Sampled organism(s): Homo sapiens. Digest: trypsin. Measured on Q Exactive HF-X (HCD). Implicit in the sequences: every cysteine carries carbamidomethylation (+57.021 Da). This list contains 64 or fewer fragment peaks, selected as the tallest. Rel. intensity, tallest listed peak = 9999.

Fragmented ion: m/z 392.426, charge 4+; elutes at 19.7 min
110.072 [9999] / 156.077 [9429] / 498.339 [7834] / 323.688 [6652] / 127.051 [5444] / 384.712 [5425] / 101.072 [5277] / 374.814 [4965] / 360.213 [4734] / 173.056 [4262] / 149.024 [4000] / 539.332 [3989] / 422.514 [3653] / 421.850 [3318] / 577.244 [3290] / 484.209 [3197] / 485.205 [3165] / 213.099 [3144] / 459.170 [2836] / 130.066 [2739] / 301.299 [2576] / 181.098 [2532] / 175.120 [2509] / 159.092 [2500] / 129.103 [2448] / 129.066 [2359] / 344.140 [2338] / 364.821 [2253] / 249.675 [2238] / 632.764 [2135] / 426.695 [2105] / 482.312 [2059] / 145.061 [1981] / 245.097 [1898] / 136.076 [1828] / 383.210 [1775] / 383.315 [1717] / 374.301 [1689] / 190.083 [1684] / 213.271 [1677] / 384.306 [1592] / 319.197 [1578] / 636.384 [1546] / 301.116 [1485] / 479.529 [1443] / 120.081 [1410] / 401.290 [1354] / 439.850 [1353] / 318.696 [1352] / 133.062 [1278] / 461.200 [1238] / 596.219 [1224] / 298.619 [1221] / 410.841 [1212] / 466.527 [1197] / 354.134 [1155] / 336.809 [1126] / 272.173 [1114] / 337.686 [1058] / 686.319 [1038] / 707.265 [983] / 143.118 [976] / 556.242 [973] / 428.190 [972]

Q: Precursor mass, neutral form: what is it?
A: The m/z less the proton mass (1.00728), all multiplied by 4, is 1565.675 Da.

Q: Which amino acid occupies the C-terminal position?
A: H = histidine.

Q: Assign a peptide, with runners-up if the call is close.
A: IGDQWDKQHDMGH - very strong, 99%

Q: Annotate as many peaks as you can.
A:
156.077  y1
213.099  y2
344.140  y3
459.170  y4
298.619  y5^2
426.695  y7^2
484.209  y8^2
577.244  y9^2
485.205  y12^3
707.265  y6-17
354.134  y6-17^2
632.764  y10-17^2
143.118  a2
301.116  int. GDQ
101.072  imm(Q)
110.072  imm(H)
159.092  imm(W)

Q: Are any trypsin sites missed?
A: The sequence shows 1: after K7.

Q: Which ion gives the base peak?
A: The ion observed at m/z 110.072 is imm(H). It represents the immonium ion of histidine.

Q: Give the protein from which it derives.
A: Fibronectin (FN1, P02751), residues 480 to 492.